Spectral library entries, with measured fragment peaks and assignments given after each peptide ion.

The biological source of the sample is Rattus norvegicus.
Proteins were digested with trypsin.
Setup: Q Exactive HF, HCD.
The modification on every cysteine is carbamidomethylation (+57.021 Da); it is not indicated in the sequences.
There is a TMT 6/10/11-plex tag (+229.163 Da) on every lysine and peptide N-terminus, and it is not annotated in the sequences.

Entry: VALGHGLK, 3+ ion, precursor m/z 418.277
101.072 7
110.072 100 Imm-H
120.081 40
136.076 38
158.092 5
167.093 5 int GH-CO
175.119 14
195.088 6 int GH
199.051 6
230.171 35 intact tag
247.108 5
273.212 19
285.682 26
329.239 6 b(1)
333.216 12
340.227 7
342.223 8 y(4)^2+
344.215 5
345.226 11
353.216 5
354.222 10 b(5)^2+
361.211 39
376.276 31 y(1)
382.735 10 b(6)^2+
400.275 10 b(2)
433.298 49
437.236 10
457.300 5
489.361 17 y(2)
492.265 8
508.280 19
513.361 11 b(3)
525.307 17
546.382 41 y(3)
549.281 5
570.380 49 b(4)
574.283 5
636.341 7
679.353 5
680.369 5
How sure: 0.99

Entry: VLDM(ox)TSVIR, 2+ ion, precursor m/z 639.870
110.072 4
120.081 2
136.076 2
158.093 2 y(1)-NH3
175.119 13 y(1)
216.924 3
216.943 4
216.963 2
230.171 19 intact tag
248.182 4
271.178 2 y(2)-NH3
301.245 5 a(1)
304.310 2
329.239 6 b(1)
376.277 8
442.329 2 b(2)
474.305 3 y(4)
529.359 5 a(3)
539.339 2 b(3)-H2O
557.350 8 b(3)
583.323 2
585.853 2
586.374 2
607.377 6
607.871 100 p-CH4SO^2+
630.365 2
632.364 5
658.390 7 y(6)-CH4SO
799.417 2
886.505 4 y(8)-CH4SO
950.506 2 y(8)
1040.601 2
1057.622 4
1058.612 4
1060.628 2
1120.616 2
1121.604 3
1122.611 3
1123.634 6
1125.649 3
How sure: 0.99